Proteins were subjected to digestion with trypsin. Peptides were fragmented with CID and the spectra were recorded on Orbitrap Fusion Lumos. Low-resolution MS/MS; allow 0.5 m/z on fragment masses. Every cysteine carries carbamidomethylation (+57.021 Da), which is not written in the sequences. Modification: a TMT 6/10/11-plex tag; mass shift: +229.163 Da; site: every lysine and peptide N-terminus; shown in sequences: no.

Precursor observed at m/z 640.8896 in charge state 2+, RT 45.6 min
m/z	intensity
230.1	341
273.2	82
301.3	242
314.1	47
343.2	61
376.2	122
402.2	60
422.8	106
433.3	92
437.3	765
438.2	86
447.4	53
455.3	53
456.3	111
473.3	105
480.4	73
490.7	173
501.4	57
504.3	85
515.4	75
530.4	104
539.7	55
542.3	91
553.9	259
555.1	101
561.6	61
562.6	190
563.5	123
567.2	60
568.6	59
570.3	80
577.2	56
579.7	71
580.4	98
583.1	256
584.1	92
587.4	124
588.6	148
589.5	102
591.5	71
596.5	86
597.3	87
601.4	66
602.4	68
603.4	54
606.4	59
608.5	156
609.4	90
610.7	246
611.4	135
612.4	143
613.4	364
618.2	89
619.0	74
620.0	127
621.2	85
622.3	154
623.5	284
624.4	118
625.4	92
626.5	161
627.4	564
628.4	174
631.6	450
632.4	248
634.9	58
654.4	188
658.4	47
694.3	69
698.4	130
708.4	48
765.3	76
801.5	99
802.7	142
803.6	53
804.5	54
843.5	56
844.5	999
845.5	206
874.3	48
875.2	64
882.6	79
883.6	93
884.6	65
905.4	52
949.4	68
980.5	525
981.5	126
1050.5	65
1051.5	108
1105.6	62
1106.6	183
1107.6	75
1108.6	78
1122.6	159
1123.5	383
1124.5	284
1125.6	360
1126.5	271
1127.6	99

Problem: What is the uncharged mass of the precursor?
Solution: (m/z − 1.00728) × 2 = 1279.765 Da.

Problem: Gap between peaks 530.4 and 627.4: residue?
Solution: The separation is 97.0, consistent with proline (P) at residue mass 97.1.

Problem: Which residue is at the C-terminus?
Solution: The residue is lysine (K).

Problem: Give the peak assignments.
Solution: 376.2 y1; 433.3 y2; 530.4 y3; 627.4 y4; 698.4 y5; 883.6 y7; 980.5 y8; 301.3 b1; 455.3 b3; 654.4 b5; 905.4 b8; 437.3 b3-18; 273.2 a1; 631.6 p-18^2+; 438.2 b3-18 iso1; 628.4 y4 iso1; 884.6 y7 iso1; 981.5 y8 iso1

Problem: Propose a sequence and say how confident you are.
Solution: APGQAPPGK
Match confidence: 99%

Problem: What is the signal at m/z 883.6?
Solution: That's y7 at m/z 883.6, in other words the last 7 residues (GQAPPGK), charge 1+.

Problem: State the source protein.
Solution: Putative ATP-dependent DNA helicase DDX11-like protein 8 (DDX11L8, A8MPP1, Homo sapiens), residues 823 to 831; number of other genes with the same peptide: 1.